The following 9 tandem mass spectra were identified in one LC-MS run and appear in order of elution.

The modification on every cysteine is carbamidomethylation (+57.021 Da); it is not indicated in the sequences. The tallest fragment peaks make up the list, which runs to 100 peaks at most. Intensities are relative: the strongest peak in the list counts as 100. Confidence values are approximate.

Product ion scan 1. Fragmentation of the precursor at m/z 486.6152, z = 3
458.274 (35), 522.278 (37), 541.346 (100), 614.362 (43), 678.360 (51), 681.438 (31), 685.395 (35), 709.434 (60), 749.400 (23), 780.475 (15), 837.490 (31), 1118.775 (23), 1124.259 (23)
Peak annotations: 458.274 y4-CH4SO | 522.278 y4 | 541.346 b5 | 614.362 y6-CH4SO | 678.360 y6 | 681.438 a7 | 709.434 b7 | 749.400 y7 | 780.475 b8 | 837.490 b9
Putative peptide: IRITGPAAGVM[Oxidation]TVR
Match probability: 0.90
Modified residues: oxidation on M11 | Intensity explained: 84% | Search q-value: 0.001 | Residues the ladder does not order: I1-G5, P6-A7, M11-R14

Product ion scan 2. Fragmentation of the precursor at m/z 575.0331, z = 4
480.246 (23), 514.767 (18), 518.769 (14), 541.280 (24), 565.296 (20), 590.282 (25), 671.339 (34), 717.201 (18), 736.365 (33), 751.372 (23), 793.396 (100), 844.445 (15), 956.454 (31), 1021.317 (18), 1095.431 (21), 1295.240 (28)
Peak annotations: 480.246 y4 | 541.280 b9^2+ | 671.339 b11^2+ | 736.365 y7 | 793.396 y8 | 956.454 y9
Putative peptide: KHNDKFVPDPYYGGAQGFEK
Match probability: 0.90
Modified residues: none | Intensity explained: 55% | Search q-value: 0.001 | Residues the ladder does not order: K1-D9, P10-Y11, G14-Q16, G17-K20

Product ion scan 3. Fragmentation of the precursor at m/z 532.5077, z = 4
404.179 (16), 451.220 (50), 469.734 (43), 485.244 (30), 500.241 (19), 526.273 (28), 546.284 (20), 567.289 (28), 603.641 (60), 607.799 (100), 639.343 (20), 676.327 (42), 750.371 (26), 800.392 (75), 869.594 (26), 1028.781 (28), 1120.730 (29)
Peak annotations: 451.220 y11^3+ | 469.734 y8^2+ | 500.241 y12^3+ | 526.273 y9^2+ | 607.799 y10^2+ | 676.327 y11^2+ | 800.392 y13^2+
Putative peptide: DGQQVTFHYIGYNESGRR
Match probability: 0.90
Modified residues: none | Intensity explained: 56% | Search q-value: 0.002 | Residues the ladder does not order: D1-V5, G11-R18

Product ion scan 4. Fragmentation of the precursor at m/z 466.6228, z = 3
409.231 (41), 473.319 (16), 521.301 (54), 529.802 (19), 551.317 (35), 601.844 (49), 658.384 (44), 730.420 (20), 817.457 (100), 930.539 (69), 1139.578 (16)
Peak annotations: 409.231 y8^2+ | 473.319 y4 | 529.802 y10^2+ | 730.420 y7 | 817.457 y8 | 930.539 y9
Putative peptide: LLIQISGEAAVKR
Match probability: 0.90
Modified residues: none | Intensity explained: 57% | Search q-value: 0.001 | Residues the ladder does not order: G7-A9, A10-R13

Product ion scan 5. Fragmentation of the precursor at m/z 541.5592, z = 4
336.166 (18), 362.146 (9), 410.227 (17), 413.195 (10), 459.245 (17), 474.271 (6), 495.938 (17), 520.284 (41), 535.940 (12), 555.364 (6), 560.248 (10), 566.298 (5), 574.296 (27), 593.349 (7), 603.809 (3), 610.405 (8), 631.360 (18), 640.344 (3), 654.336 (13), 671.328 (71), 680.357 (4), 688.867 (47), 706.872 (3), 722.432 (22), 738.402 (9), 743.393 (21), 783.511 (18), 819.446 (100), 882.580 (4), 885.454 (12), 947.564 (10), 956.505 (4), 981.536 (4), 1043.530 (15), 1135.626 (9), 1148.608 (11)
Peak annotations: 336.166 y5^2+ | 459.245 y3 | 610.405 b5 | 631.360 b12-NH3^2+ | 671.328 y5 | 885.454 y7 | 956.505 y8 | 1043.530 y9
Putative peptide: LLLNRIPQTASATLPDFHR
Match probability: 0.90
Modified residues: none | Intensity explained: 26% | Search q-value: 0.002 | Residues the ladder does not order: L1-R5, I6-A10, T13-L14, P15-D16, F17-R19

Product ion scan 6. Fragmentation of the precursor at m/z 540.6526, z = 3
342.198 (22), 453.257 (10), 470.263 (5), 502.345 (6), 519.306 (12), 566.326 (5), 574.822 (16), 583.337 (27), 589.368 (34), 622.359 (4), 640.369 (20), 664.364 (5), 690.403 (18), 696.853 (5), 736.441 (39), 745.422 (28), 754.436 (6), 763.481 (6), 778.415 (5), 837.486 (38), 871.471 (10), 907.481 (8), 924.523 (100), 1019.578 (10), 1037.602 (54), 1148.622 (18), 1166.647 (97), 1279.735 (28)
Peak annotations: 470.263 int QVIE | 519.306 y9^2+ | 566.326 b5-NH3 | 574.822 y10-H2O^2+ | 589.368 y5 | 640.369 y11^2+ | 736.441 y6 | 745.422 y13-NH3^2+ | 837.486 y7 | 907.481 y8-NH3 | 924.523 y8 | 1037.602 y9 | 1148.622 y10-H2O | 1166.647 y10 | 1279.735 y11
Putative peptide: IQVIELSTFSNKLK
Match probability: 0.99
Modified residues: none | Intensity explained: 79% | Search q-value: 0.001 | Residues the ladder does not order: I1-V3, S10-K14

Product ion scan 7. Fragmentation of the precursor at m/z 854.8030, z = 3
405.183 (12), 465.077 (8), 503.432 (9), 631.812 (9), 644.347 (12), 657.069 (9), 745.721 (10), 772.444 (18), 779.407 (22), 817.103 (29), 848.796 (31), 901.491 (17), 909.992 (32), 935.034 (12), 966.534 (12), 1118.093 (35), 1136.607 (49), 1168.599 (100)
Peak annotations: 631.812 y10^2+ | 644.347 y5 | 772.444 y6 | 779.407 y20^3+ | 817.103 y21^3+ | 848.796 p-H2O^3+ | 901.491 y7 | 909.992 y15^2+ | 966.534 y16^2+ | 1118.093 y19^2+
Putative peptide: LLTSTDIKTTLLDM[Oxidation]VEKNQINR
Match probability: 0.90
Modified residues: oxidation on M14 | Intensity explained: 51% | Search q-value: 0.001 | Residues the ladder does not order: S4-D6, K8-L12, D13-V15, N18-R22

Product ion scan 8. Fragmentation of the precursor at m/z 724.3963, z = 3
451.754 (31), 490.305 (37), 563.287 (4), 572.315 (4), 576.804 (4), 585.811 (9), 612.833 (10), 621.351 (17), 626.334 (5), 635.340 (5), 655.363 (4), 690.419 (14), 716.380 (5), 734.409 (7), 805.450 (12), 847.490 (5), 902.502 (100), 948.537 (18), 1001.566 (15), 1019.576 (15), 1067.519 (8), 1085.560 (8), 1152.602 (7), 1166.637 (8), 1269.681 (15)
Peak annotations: 451.754 y8^2+ | 490.305 y4 | 576.804 b10-H2O^2+ | 585.811 b10^2+ | 626.334 b11-H2O^2+ | 635.340 b11^2+ | 655.363 b6 | 690.419 y6 | 805.450 y7 | 902.502 y8 | 1001.566 y9 | 1152.602 b10-H2O | 1269.681 b11
Putative peptide: IALGHYKNWSVPDSLPFVK
Match probability: 0.90
Modified residues: none | Intensity explained: 70% | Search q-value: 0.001 | Residues the ladder does not order: I1-Y6, K7-S10, S14-L15, P16-K19

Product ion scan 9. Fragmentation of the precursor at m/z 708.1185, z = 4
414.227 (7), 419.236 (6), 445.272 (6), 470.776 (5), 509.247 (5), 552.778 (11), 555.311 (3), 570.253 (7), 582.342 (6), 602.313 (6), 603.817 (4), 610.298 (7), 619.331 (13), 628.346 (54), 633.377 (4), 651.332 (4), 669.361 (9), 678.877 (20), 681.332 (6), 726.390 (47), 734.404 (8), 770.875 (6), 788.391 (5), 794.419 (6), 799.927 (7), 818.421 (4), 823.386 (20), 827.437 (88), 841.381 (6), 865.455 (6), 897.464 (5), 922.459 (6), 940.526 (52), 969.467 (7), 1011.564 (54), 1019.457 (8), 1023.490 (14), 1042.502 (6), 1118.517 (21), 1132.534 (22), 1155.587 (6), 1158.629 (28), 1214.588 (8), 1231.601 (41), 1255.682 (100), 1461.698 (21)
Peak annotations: 414.227 y8^2+ | 419.236 y12^3+ | 445.272 y4 | 582.342 y5 | 619.331 y12-H2O^2+ | 628.346 y12^2+ | 669.361 y6 | 678.877 y13^2+ | 726.390 y7 | 799.927 y15^2+ | 827.437 y8 | 841.381 b7 | 940.526 y9 | 969.467 b8 | 1011.564 y10 | 1132.534 b9 | 1158.629 y11 | 1214.588 b10-NH3 | 1231.601 b10 | 1255.682 y12
Putative peptide: IGDQTYYKYVLETPFALTGSHNLAK
Match probability: 0.99
Modified residues: none | Intensity explained: 74% | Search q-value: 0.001 | Residues the ladder does not order: I1-Y7, L11-E12, N22-K25

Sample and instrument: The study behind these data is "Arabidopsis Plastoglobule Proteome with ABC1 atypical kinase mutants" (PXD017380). The biological source of the sample is Arabidopsis thaliana. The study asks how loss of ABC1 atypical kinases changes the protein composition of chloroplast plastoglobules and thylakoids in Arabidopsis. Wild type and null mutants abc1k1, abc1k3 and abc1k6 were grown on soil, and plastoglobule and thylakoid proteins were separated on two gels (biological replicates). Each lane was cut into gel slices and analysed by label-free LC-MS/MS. Sample conditions: strain: Col-0; time: 2.5 weeks growth; medium: soil, 16 hour photoperiod. The digestion used trypsin. The experiment used Q Exactive as its mass spectrometer.